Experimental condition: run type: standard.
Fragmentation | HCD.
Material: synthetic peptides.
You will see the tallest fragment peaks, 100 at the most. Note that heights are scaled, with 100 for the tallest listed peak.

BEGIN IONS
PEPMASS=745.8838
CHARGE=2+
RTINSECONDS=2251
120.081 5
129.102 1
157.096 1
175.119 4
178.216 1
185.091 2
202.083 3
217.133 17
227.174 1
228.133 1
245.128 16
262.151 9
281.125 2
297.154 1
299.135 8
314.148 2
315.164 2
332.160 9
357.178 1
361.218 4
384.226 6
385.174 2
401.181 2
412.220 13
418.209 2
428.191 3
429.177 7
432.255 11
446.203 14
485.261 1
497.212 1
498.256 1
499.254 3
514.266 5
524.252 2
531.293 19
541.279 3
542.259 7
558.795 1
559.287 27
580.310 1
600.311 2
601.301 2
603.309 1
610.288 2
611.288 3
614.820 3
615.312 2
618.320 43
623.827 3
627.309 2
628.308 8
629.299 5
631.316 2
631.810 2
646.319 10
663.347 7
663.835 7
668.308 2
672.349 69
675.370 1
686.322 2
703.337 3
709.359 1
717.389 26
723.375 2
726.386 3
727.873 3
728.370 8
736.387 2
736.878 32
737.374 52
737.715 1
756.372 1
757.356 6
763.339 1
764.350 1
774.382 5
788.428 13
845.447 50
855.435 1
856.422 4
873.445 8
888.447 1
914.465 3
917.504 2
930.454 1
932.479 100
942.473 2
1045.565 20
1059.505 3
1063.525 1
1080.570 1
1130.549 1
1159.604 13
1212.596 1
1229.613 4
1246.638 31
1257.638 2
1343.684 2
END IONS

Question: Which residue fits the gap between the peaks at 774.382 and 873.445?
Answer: The gap comes to 99.063. The residue that fits is valine (V), residue mass 99.068.

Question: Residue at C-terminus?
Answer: Arginine [R].

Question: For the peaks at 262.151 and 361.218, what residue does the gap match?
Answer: Delta = 99.067; match: valine (V) (residue mass 99.068).

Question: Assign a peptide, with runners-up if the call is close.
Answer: FPSNLSGAVGEAVSR
Confidence: 0.99

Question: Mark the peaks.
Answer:
imm F 120.081
VG-CO internal 129.102
VG internal 157.096
y1 175.119
PS internal 185.091
SN internal 202.083
a2 217.133
NL internal 228.133
b2 245.128
y2 262.151
PSN-H2O internal 281.125
SNL-H2O internal 297.154
PSN internal 299.135
b3-H2O 314.148
SNL internal 315.164
b3 332.160
AVGE internal 357.178
y3 361.218
PSNL internal 412.220
a4 418.209
b4-H2O 428.191
b4-NH3 429.177
y4 432.255
b4 446.203
PSNLS internal 499.254
a5 531.293
b5-H2O 541.279
b5-NH3 542.259
b5 559.287
y12++ 580.310
y6-H2O 600.311
y6-NH3 601.301
y13-H2O++ 614.820
y13-NH3++ 615.312
y6 618.320
y13++ 623.827
b6-H2O 628.308
b6-NH3 629.299
b6 646.319
y14-H2O++ 663.347
y14-NH3++ 663.835
y14++ 672.349
b7-NH3 686.322
b7 703.337
y7 717.389
precursor-H2O++ 736.878
precursor-NH3++ 737.374
b8-H2O 756.372
b8-NH3 757.356
b8 774.382
y8 788.428
y9 845.447
b9-H2O 855.435
b9-NH3 856.422
b9 873.445
y10-H2O 914.465
y10 932.479
y11 1045.565
b11 1059.505
b12 1130.549
y12 1159.604
b13-NH3 1212.596
b13 1229.613
y13 1246.638
y14 1343.684

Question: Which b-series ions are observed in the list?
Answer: b2, b3, b4, b5, b6, b7, b8, b9, b11, b12 and b13.

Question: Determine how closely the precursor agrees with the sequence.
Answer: theoretical_mz=745.8835; error=+0.4 ppm.

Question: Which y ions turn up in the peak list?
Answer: y1, y2, y3, y4, y6, y7, y8, y9, y10, y11, y12, y13 and y14.